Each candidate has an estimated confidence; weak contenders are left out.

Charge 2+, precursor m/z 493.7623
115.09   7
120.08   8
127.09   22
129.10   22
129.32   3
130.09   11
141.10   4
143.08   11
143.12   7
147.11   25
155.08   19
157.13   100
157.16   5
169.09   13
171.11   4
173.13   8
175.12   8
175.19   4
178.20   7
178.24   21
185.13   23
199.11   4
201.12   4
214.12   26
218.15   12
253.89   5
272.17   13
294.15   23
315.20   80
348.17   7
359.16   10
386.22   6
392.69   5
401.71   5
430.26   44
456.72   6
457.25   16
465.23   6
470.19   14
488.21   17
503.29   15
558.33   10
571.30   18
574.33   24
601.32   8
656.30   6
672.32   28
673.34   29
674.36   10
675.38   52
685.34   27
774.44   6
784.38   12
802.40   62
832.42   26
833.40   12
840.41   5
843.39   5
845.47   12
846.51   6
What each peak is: y1-H2O = 129.10, y1-NH3 = 130.09, y1 = 147.11, a2 = 157.13, b2 = 185.13, y2-NH3 = 201.12, y2 = 218.15, y3 = 315.20, y7-H2O^2 = 392.69, y7^2 = 401.71, y5 = 558.33, b6 = 672.32, y6 = 673.34, y7-H2O = 784.38, y7 = 802.40, b8 = 840.41
Proposed peptides:
* AIEDKDPAK [confident]
Mods: none | Formula: C42H71N11O16 | Calculated mass: 985.5080 Da | Error: +2.0 ppm | Intensity explained: 43% | Bond coverage: 6 of 8 | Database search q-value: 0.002 | Protein match: Heat shock protein 22 (HSP22, A0A096ZSN4) | Location: 163-171 | Specificity: one end was not made by the enzyme | Order not fixed by the main ion series: A1-I2, K5-D6

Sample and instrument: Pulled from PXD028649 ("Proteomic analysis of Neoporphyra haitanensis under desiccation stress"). Organism: Pyropia haitanensis. The study asks how the intertidal red alga Neoporphyra haitanensis responds at the protein level to desiccation and rehydration cycling. Thalli were air-dried to set relative water contents and then rehydrated. These runs compare fully hydrated thalli with thalli dried to 5% relative water content, using label-free proteomics. Sample details: material: thalli; treatment: desiccation to 5% relative water content. Digestion of the proteins employed trypsin. These are HCD spectra acquired on Orbitrap Fusion Lumos.